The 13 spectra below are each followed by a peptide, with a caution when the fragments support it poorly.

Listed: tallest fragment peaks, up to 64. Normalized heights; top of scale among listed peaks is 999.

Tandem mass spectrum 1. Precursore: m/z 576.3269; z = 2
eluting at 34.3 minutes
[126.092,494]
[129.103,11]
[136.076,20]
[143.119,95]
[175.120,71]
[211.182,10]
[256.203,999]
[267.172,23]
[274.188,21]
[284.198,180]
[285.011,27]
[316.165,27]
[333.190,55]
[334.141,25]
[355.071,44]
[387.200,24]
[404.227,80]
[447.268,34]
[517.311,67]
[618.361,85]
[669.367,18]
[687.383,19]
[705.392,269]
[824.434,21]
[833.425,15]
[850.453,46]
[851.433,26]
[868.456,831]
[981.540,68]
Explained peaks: 175.120 (y1 +R), 333.190 (y3 +GT), 404.227 (y4 +A), 517.311 (y5 +L), 618.361 (y6 +T), 705.392 (y7 +S), 868.456 (y8 +Y), 981.540 (y9 +I), 284.198 (b2 +[+42.0106]-KI), 316.165 (y3-NH3), 387.200 (y4-NH3), 687.383 (y7-H2O), 850.453 (y8-H2O), 851.433 (y8-NH3), 267.172 (b2-NH3), 143.119 (a1), 256.203 (a2), 136.076 (Y immonium)
Leading candidate: [+42.0106]-KIYSTLAGTR
Estimated probability: 99%
Molecular formula: C51H86N14O16
Bonds covered: 8 of 9

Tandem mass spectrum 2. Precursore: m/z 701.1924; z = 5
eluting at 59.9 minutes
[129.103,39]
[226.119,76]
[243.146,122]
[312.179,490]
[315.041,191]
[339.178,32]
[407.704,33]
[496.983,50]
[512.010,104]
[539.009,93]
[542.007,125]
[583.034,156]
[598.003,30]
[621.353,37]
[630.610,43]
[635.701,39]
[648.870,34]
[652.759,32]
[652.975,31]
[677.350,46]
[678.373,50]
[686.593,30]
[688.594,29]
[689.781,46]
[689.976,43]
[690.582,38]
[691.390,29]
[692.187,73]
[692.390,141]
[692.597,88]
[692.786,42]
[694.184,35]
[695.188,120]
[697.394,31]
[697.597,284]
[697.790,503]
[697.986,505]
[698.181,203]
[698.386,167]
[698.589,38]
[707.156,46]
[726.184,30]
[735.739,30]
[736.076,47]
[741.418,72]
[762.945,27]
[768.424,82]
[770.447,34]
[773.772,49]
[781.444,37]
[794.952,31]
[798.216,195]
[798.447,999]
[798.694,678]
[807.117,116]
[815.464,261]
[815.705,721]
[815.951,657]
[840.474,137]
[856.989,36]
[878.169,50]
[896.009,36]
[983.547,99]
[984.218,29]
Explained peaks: 312.179 (y2 +HR), 677.350 (y5 +HLD), 339.178 (y5^2+), 407.704 (y6^2+ +H), 735.739 (y19^3+), 807.117 (y21^3+ +TL), 243.146 (b2 +NK), 648.870 (b11^2+), 896.009 (b15^2+), 226.119 (b2-NH3), 697.394 (precursor-H2O^5+), 697.597 (precursor-H2O^5+ isotope), 736.076 (y19^3+ isotope)
Leading candidate: NKHEFTILVTLKQTHLNSGVILSIHHLDHR isolated at M+1
Estimated probability: 90%
Molecular formula: C157H254N48O43
Bonds covered: 7 of 29
Protein match: Protein kinase C-binding protein NELL2 (NELL2, Q99435)
Species: Homo sapiens

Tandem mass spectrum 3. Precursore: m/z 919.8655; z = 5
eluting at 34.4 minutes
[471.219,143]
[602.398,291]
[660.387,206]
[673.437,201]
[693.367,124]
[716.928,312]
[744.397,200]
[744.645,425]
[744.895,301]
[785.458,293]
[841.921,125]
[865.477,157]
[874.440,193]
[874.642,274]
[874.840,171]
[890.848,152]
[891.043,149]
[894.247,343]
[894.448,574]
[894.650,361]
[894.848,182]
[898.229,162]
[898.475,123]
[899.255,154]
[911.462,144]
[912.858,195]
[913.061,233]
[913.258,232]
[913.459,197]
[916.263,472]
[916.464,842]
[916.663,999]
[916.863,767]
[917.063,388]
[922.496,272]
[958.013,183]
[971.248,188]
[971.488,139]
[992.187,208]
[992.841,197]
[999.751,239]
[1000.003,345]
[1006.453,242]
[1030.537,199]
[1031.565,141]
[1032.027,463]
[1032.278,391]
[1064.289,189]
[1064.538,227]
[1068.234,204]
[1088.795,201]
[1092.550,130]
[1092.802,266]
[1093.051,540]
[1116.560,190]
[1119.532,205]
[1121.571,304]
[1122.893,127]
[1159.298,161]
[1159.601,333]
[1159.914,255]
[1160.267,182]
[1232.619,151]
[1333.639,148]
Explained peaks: 602.398 (y5), 673.437 (y6 +A), 660.387 (y12^2+), 716.928 (y13^2+ +L), 785.458 (y14^2+ +H), 865.477 (y15^2+ +C[+57.0215]), 922.496 (y16^2+ +N), 958.013 (y17^2+ +A), 693.367 (y18^3+ +Y), 992.187 (y26^3+), 1030.537 (y27^3+ +D), 1068.234 (y28^3+ +L), 1121.571 (y29^3+ +C[+57.0215]), 471.219 (b4), 1006.453 (b8), 1119.532 (b9 +L), 1232.619 (b10 +L), 1032.027 (b17^2+), 916.263 (precursor-NH3^5+), 916.464 (precursor-NH3^5+ isotope), 916.663 (precursor-NH3^5+ 2nd isotope), 916.863 (precursor-NH3^5+ 3rd isotope)
Leading candidate: NLNEKDYELLC[+57.0215]LDGTRKPVEEYANC[+57.0215]HLARAPNHAVVTRK isolated at M+1
Estimated probability: 90%
Molecular formula: C197H317N61O62S2
Bonds covered: 17 of 38
Protein match: Serotransferrin (TF, P02787)
Species: Homo sapiens

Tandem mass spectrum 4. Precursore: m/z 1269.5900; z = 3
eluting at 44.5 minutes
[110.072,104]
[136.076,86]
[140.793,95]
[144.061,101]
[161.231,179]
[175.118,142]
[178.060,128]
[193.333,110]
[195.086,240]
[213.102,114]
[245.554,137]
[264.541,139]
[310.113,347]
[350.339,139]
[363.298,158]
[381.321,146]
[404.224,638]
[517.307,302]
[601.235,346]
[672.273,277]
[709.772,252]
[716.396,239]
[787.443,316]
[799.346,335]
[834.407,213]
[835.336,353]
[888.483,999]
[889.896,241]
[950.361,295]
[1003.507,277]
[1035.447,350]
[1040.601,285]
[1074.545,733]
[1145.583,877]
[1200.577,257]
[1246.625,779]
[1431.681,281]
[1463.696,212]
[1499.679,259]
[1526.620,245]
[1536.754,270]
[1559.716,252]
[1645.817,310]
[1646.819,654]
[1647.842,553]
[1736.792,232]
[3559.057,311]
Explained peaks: 175.118 (y1 +R), 404.224 (y3 +TQ), 517.307 (y4 +I), 716.396 (y6 +AQ), 787.443 (y7 +A), 888.483 (y8 +T), 1003.507 (y9 +D), 1074.545 (y10 +A), 1145.583 (y11 +A), 1246.625 (y12 +T), 136.076 (Y immonium)
Leading candidate: GYDQSAYDGKDYIALNEDLRSWTAADTAAQITQR
Estimated probability: 90%
Molecular formula: C164H248N46O59
Bonds covered: 10 of 33
Protein match: HLA class I histocompatibility antigen, C alpha chain (HLA-C, P10321)
Species: Homo sapiens

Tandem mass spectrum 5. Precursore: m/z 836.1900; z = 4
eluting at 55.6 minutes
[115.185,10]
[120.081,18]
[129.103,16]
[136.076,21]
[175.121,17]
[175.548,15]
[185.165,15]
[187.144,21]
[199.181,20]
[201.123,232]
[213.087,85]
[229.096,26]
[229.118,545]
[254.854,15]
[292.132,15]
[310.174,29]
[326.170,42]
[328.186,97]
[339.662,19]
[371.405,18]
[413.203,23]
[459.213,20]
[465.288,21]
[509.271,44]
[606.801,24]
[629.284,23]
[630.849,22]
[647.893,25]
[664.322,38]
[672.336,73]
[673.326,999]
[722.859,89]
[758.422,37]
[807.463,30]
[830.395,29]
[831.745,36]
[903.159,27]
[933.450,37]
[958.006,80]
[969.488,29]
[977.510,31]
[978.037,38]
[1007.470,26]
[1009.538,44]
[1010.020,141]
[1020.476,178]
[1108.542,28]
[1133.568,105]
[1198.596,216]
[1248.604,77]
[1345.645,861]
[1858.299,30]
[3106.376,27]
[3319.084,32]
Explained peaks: 310.174 (y2 +YK), 509.271 (y4 +AQ), 672.336 (y5 +Y), 933.450 (y7 +NF), 1020.476 (y8 +S), 1133.568 (y9 +L), 1248.604 (y10 +D), 1345.645 (y11 +P), 673.326 (y11^2+), 722.859 (y12^2+ +V), 129.103 (y1-H2O), 664.322 (y11-H2O^2+), 201.123 (internal-LS), 213.087 (internal-PD), 229.118 (internal-DL), 292.132 (internal-QY), 326.170 (internal-PDL), 328.186 (internal-DLV), 413.203 (internal-PDLS), 120.081 (F immonium), 136.076 (Y immonium)
Leading candidate: VSKIYPLPHMYVIKDLVPDLSNFYAQYK
Estimated probability: 90%
Molecular formula: C160H241N35O41S
Bonds covered: 9 of 27
Protein match: Succinate dehydrogenase [ubiquinone] iron-sulfur subunit, mitochondrial (SDHB, P21912)
Species: Homo sapiens

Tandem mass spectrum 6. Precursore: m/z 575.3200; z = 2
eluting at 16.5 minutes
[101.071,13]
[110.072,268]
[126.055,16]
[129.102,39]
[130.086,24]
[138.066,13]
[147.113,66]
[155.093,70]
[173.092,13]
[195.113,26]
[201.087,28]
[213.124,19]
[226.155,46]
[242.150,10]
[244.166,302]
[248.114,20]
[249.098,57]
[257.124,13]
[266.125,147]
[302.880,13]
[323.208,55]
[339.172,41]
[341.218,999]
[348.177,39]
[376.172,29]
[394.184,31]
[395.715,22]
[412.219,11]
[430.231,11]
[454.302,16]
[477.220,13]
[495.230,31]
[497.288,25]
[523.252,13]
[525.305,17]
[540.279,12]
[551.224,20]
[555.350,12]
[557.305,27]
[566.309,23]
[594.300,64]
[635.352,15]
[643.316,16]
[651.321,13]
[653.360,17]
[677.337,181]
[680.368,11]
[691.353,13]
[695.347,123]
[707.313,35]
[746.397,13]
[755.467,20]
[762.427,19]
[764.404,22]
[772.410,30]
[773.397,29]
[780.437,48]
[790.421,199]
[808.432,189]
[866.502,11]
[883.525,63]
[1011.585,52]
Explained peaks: 147.113 (y1 +K), 244.166 (y2 +P), 341.218 (y3 +P), 454.302 (y4 +I), 555.350 (y5 +T), 755.467 (y7 +TV), 883.525 (y8 +Q), 1011.585 (y9 +Q), 266.125 (b2 +HQ), 394.184 (b3 +Q), 495.230 (b4 +T), 594.300 (b5 +V), 695.347 (b6 +T), 348.177 (b6^2+), 808.432 (b7 +I), 129.102 (y1-H2O), 130.086 (y1-NH3), 226.155 (y2-H2O), 323.208 (y3-H2O), 866.502 (y8-NH3), 497.288 (y9-H2O^2+), 248.114 (b2-H2O), 249.098 (b2-NH3), 376.172 (b3-H2O), 477.220 (b4-H2O), 677.337 (b6-H2O), 339.172 (b6-H2O^2+), 790.421 (b7-H2O), 395.715 (b7-H2O^2+), 780.437 (a7), 566.309 (precursor-NH3^2+), 195.113 (internal-PP), 257.124 (internal-QQ), 430.231 (internal-QTVT), 101.071 (Q immonium), 110.072 (H immonium)
Leading candidate: HQQTVTIPPK isolated at M+1
Estimated probability: 90%
Molecular formula: C51H85N15O15
Bonds covered: 9 of 9
Protein match: Complement C3 (C3, P01024)
Species: Homo sapiens

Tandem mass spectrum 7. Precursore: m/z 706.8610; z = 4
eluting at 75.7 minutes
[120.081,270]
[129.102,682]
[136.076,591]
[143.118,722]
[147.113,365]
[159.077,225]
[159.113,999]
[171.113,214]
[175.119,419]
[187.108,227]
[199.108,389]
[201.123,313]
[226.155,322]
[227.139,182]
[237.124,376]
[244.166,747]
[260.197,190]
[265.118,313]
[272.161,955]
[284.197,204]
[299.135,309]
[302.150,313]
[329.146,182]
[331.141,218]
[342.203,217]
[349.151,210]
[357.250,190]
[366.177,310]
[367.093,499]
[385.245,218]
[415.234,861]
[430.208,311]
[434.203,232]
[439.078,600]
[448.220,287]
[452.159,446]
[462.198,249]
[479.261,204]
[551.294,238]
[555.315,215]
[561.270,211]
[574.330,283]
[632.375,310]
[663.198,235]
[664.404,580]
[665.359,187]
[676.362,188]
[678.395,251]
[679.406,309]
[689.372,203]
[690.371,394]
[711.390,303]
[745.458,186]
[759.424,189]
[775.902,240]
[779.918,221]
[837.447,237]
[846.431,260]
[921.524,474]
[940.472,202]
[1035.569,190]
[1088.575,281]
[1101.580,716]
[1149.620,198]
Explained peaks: 175.119 (y1 +R), 574.330 (y5), 711.390 (y6 +H), 921.524 (y8 +PL), 1035.569 (y9 +N), 775.902 (y14^2+), 159.077 (b2 +TG), 272.161 (b3 +L), 385.245 (b4 +I), 846.431 (b8), 665.359 (b7-H2O), 244.166 (a3), 357.250 (a4), 284.197 (internal-GLI), 299.135 (internal-PSN), 329.146 (internal-AEQ), 448.220 (internal-NYVA), 462.198 (internal-PSNY), 561.270 (internal-PSNYV), 136.076 (Y immonium)
Leading candidate: TGLIPSNYVAEQAESIDNPLHEAAKR isolated at M+1
Estimated probability: 45%
Other candidates: TGLIPSNYVAEQ[+0.9840]AESIDNPLHEAAKR, 40%
Protein match: Osteoclast-stimulating factor 1 (OSTF1, Q92882)
Species: Homo sapiens

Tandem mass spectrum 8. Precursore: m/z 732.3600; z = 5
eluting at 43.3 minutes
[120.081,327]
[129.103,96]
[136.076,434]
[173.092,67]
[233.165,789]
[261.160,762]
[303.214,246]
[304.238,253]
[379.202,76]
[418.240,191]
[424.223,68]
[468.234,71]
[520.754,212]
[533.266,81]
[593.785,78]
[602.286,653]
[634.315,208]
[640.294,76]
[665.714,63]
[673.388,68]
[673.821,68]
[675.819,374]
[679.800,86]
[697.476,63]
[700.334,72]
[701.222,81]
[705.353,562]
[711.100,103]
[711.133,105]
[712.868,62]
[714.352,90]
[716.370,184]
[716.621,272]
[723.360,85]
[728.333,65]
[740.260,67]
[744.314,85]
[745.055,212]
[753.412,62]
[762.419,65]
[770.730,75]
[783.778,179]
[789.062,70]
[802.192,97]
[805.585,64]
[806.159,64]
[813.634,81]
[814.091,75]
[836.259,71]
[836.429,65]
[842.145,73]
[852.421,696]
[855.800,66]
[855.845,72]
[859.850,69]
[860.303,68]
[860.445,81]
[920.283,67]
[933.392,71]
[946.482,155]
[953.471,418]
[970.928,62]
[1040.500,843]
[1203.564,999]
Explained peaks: 303.214 (y2 +RK), 418.240 (y3 +D), 533.266 (y4 +D), 634.315 (y5 +T), 705.353 (y6 +A), 852.421 (y7 +F), 953.471 (y8 +T), 1040.500 (y9 +S), 520.754 (y9^2+), 1203.564 (y10 +Y), 602.286 (y10^2+), 675.819 (y11^2+ +F), 129.103 (y1-H2O), 468.234 (y8-H2O^2+), 723.360 (y12-H2O^2+), 173.092 (internal-AT), 233.165 (internal-LF-CO), 261.160 (internal-LF), 424.223 (internal-LFY), 120.081 (F immonium), 136.076 (Y immonium)
Leading candidate: ESVN[+0.9840]AAFEMTLTEGSKLEKKLFYSTFATDDRK
Estimated probability: 65%
Other candidates: ESVNAAFEMTLTEGSKLEKKLFYSTFATDDRK isolated at M+1, 25%
Either deamidation, or the instrument picked a heavier isotope.
Protein match: Enoyl-CoA hydratase, mitochondrial (ECHS1, P30084)
Species: Homo sapiens

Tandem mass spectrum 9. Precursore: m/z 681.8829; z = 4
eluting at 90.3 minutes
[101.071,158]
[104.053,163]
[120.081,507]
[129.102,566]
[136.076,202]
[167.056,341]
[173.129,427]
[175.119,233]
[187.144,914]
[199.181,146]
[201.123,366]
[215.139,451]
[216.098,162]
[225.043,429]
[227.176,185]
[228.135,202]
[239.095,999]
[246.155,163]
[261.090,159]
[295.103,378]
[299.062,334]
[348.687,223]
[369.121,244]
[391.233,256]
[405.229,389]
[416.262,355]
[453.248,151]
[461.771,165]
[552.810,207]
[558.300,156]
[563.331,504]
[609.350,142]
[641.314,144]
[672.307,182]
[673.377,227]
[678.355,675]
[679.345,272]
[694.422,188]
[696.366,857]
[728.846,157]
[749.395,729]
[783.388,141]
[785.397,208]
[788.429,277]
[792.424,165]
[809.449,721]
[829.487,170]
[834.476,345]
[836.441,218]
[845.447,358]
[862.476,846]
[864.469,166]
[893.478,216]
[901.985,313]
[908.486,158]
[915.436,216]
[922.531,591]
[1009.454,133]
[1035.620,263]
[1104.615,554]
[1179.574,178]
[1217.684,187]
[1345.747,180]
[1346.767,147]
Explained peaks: 175.119 (y1 +R), 246.155 (y2 +A), 416.262 (y4 +GL), 563.331 (y5 +F), 678.355 (y6 +D), 749.395 (y7 +A), 862.476 (y8 +L), 845.447 (y15^2+), 901.985 (y16^2+ +I), 696.366 (b6), 348.687 (b6^2+), 809.449 (b7 +L), 405.229 (b7^2+), 922.531 (b8 +L), 461.771 (b8^2+), 1035.620 (b9 +I), 836.441 (y15-H2O^2+), 893.478 (y16-NH3^2+), 679.345 (b6-NH3), 792.424 (b7-NH3), 201.123 (a2), 199.181 (internal-LL-CO), 227.176 (internal-LL), 228.135 (internal-NL), 453.248 (internal-PQNL), 101.071 (Q immonium), 120.081 (F immonium)
Leading candidate: DLKPQNLLIN[+0.9840]ERGELKLADFGLAR
Estimated probability: 80%
Other candidates: DLKPQNLLINER[+0.9840]GELKLADFGLAR, 10%
Too few site-determining ions to place the modification firmly.

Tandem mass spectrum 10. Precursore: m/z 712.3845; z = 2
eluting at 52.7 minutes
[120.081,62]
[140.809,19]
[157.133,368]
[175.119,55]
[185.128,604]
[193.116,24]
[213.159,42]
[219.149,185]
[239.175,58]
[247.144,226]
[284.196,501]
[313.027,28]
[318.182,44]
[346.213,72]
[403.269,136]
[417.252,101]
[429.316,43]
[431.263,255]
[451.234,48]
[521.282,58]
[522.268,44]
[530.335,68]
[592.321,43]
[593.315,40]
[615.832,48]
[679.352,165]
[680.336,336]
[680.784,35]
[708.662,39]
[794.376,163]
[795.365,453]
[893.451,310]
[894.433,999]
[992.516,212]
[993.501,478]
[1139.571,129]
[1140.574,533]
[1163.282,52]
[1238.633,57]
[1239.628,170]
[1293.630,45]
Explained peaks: 175.119 (y1 +R), 451.234 (y3 +FQ[+0.9840]), 522.268 (y4 +A), 593.315 (y5 +A), 680.336 (y6 +S), 795.365 (y7 +D), 894.433 (y8 +V), 993.501 (y9 +V), 1140.574 (y10 +F), 1239.628 (y11 +V), 185.128 (b2 +AI), 284.196 (b3 +V), 431.263 (b4 +F), 530.335 (b5 +V), 157.133 (a2), 403.269 (a4), 213.159 (internal-IV), 219.149 (internal-VF-CO), 247.144 (internal-VF), 346.213 (internal-VFV), 120.081 (F immonium)
Leading candidate: AIVFVVDSAAFQ[+0.9840]R
Estimated probability: 99%
Molecular formula: C66H102N16O19
Bonds covered: 10 of 12
Protein match: Signal recognition particle receptor subunit beta (SRPRB, Q9Y5M8)
Species: Homo sapiens

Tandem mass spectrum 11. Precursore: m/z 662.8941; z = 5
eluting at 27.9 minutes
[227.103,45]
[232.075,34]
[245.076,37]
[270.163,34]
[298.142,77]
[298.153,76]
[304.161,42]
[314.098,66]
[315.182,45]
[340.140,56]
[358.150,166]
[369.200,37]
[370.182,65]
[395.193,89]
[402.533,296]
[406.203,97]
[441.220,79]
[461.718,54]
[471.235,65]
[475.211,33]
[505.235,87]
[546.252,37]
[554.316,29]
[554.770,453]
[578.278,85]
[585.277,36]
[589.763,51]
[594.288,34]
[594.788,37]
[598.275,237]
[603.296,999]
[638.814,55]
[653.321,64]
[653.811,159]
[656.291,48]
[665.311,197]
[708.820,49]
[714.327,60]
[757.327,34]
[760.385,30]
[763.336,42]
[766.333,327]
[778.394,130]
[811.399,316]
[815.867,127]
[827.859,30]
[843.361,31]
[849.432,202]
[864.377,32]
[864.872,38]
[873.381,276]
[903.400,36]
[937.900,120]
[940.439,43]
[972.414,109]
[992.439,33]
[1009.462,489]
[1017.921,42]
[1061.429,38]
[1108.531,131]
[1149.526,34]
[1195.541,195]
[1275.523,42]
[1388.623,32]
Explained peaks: 369.200 (y3 +GHR), 554.316 (y5 +GK), 811.399 (y7 +PC[+57.0215]), 406.203 (y7^2+), 940.439 (y8 +E), 1108.531 (y10 +PA), 554.770 (y10^2+), 370.182 (y10^3+), 603.296 (y11^2+ +P), 402.533 (y11^3+), 638.814 (y12^2+ +A), 358.150 (b3 +GYH), 471.235 (b4 +L), 585.277 (b5 +N), 714.327 (b6 +E), 843.361 (b7 +E), 708.820 (b12^2+), 766.333 (b13^2+ +D), 815.867 (b14^2+ +V), 873.381 (b15^2+ +D), 937.900 (b16^2+ +E), 1017.921 (b17^2+ +C[+57.0215]), 461.718 (y8-H2O^2+), 546.252 (y10-NH3^2+), 594.288 (y11-H2O^2+), 594.788 (y11-NH3^2+), 340.140 (b3-H2O), 757.327 (b13-H2O^2+), 864.377 (b15-H2O^2+), 864.872 (b15-NH3^2+), 227.103 (internal-EP), 232.075 (internal-C[+57.0215]A), 245.076 (internal-DE), 298.142 (internal-PAE), 395.193 (internal-PPAE), 475.211 (internal-GTRC[+57.0215])
Leading candidate: GYHLNEEGTRC[+57.0215]VDVDEC[+57.0215]APPAEPC[+57.0215]GKGHR
Estimated probability: 99%
Molecular formula: C135H208N44O48S3
Bonds covered: 17 of 28
Protein match: Fibulin-1 (FBLN1, P23142)
Species: Homo sapiens

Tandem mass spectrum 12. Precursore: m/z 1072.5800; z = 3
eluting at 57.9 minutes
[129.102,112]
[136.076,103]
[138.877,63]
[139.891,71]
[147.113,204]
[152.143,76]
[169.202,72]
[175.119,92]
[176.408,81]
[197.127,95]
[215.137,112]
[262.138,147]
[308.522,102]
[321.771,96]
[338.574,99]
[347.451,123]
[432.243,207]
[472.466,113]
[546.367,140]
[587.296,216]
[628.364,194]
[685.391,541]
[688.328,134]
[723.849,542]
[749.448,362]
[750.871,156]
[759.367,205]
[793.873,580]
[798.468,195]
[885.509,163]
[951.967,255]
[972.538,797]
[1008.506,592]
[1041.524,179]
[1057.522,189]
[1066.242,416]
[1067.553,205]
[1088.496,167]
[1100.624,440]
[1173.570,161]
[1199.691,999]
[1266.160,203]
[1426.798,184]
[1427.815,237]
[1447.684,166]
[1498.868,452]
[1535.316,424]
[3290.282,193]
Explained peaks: 147.113 (y1 +K), 262.138 (y2 +D), 432.243 (y4 +GL), 628.364 (y6 +PV), 685.391 (y7 +G), 798.468 (y8 +L), 885.509 (y9 +S), 972.538 (y10 +S), 1100.624 (y11 +K), 1199.691 (y12 +V), 1173.570 (b11), 587.296 (b11^2+), 688.328 (b13^2+ +MA), 723.849 (b14^2+ +A), 759.367 (b15^2+ +A), 951.967 (b19^2+), 1008.506 (b20^2+ +I), 129.102 (y1-H2O), 793.873 (b16-H2O^2+), 1066.242 (precursor-H2O^3+), 197.127 (internal-PV), 215.137 (internal-TI)
Leading candidate: STGETIRSQNVMAAASIANIVKSSLGPVGLDK isolated at M+1
Estimated probability: 90%
Molecular formula: C136H236N40O47S
Bonds covered: 15 of 31
Protein match: T-complex protein 1 subunit alpha (TCP1, P17987)
Species: Homo sapiens

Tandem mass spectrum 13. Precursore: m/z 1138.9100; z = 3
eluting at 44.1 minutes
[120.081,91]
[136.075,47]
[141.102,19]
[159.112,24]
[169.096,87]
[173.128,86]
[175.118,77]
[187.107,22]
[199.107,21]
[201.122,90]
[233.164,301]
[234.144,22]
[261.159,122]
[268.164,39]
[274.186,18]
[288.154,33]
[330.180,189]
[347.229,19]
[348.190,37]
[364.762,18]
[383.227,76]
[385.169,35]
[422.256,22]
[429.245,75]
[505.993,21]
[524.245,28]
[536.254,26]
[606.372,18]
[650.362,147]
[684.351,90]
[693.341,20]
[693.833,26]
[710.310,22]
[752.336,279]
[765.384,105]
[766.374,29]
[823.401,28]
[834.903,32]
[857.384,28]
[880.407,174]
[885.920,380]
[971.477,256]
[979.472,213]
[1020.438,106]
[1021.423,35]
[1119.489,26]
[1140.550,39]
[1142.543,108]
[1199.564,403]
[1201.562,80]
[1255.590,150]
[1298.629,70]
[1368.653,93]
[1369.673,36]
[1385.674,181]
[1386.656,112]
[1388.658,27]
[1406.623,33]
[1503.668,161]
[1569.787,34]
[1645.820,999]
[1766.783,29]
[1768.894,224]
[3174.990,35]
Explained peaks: 175.118 (y1 +R), 274.186 (y2 +V), 650.362 (y5 +TQF), 765.384 (y6 +D), 880.407 (y7 +D), 979.472 (y8 +V), 1142.543 (y9 +Y), 1199.564 (y10 +G), 1298.629 (y11 +V), 1385.674 (y12 +S), 693.341 (y12^2+), 1645.820 (y14 +FI), 823.401 (y14^2+), 1368.653 (y12-NH3), 1369.673 (b12-H2O), 159.112 (internal-SV-CO), 169.096 (internal-SV-H2O), 173.128 (internal-IS-CO), 187.107 (internal-SV), 201.122 (internal-IS), 233.164 (internal-FI-CO), 261.159 (internal-FI), 288.154 (internal-TSV), 330.180 (internal-FIS-H2O), 348.190 (internal-FIS), 120.081 (F immonium), 136.075 (Y immonium)
Leading candidate: [+42.0106]-YFHTSVSRPGRGEPRFISVGYVDDTQFVR
Estimated probability: 90%
Molecular formula: C154H228N44O45
Bonds covered: 11 of 28
Protein match: HLA class I histocompatibility antigen, alpha chain E (HLA-E, P13747)
Species: Homo sapiens

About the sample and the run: The sample comes from Homo sapiens. Enzyme used for proteolysis: trypsin. The data were collected using HCD fragmentation.